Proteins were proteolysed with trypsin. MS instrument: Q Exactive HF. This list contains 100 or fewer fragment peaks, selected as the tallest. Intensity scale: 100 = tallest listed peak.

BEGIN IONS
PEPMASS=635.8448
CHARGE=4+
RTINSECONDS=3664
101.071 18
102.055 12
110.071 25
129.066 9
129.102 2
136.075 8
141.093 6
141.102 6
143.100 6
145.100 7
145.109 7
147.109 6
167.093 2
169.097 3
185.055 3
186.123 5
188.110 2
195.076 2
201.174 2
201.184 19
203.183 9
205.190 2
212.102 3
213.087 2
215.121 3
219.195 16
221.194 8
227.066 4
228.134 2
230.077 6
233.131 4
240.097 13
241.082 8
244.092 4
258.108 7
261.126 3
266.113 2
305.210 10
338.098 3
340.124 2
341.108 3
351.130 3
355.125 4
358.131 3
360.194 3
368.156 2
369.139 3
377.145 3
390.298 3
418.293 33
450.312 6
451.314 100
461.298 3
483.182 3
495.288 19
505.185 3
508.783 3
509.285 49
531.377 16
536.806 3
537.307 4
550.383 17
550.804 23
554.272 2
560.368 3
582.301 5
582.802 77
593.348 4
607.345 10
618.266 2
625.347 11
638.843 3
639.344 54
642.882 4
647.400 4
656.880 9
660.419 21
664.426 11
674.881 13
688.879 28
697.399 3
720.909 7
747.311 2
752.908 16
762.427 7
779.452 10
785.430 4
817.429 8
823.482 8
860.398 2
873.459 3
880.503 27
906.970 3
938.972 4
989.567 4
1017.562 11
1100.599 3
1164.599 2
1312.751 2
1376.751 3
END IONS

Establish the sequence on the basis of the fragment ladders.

Neutral precursor mass: 2539.350 Da, from m/z 635.8448 at charge 4+.

y ladder as read from the C-terminus, with water plus a proton (19.018) as the base:
y1 451.314: +432.296 = K(+304.21)
y2 550.383: +99.069 = V
y3 664.426: +114.043 = N
y4 779.452: +115.026 = D
Last y ion to MH+: 1760.91 = an unresolved gap

From the N-terminus, the b series, with one proton (1.007) as its origin:
b1 418.293: +417.286 = L/I with the terminal +304.21
b2 531.377: +113.084 = L/I
b3 660.419: +129.042 = E
b4 823.482: +163.063 = Y
b5 880.503: +57.021 = G
b6 1017.562: +137.059 = H
b7 1164.599: +147.037 = M(+15.99)
b9 1376.751: +212.152 = a gap, perhaps L/I + V

Given the precursor mass, the b ion at 1376.751 and the y ion at 779.452 break bonds that are 385.16 apart: an unresolved gap

Together the steps give [iTRAQ8plex]-LLEYGHM[Oxidation]<gap 212.152><gap 385.16>DNVK[iTRAQ8plex], with each open stretch written as its mass. L = Leu or Ile.

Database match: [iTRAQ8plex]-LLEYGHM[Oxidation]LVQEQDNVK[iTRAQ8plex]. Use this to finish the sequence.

Gap 212.152 -> LV (212.152)
Gap 385.16 -> QEQ (385.160)
The peptide's calculated mass is 2539.357 Da.

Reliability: confident
Peak annotations: 101.07 = Q immonium, 102.06 = E immonium, 110.07 = H immonium, 136.08 = Y immonium, 228.13 = VQ internal, 230.08 = DN internal, 233.13 = M[Oxidation]L-CO internal, 240.10 = QE-H2O internal, 244.09 = QD internal, 258.11 = QE internal, 261.13 = M[Oxidation]L internal, 305.21 = intact tag, 358.13 = QDN internal, 360.19 = M[Oxidation]LV internal, 390.30 = a1, 418.29 = b1, 451.31 = y1, 505.19 = YGHM[Oxidation] internal, 509.29 = b6^2+, 531.38 = b2, 550.38 = y2, 582.80 = b7^2+, 639.34 = b8^2+, 647.40 = y3-NH3, 660.42 = b3, 664.43 = y3, 688.88 = b9^2+, 752.91 = b10^2+, 762.43 = y4-NH3, 779.45 = y4, 817.43 = b11^2+, 823.48 = b4, 880.50 = b5, 938.97 = b13^2+, 989.57 = a6, 1017.56 = b6, 1100.60 = b7-CH4SO, 1164.60 = b7, 1312.75 = b9-CH4SO, 1376.75 = b9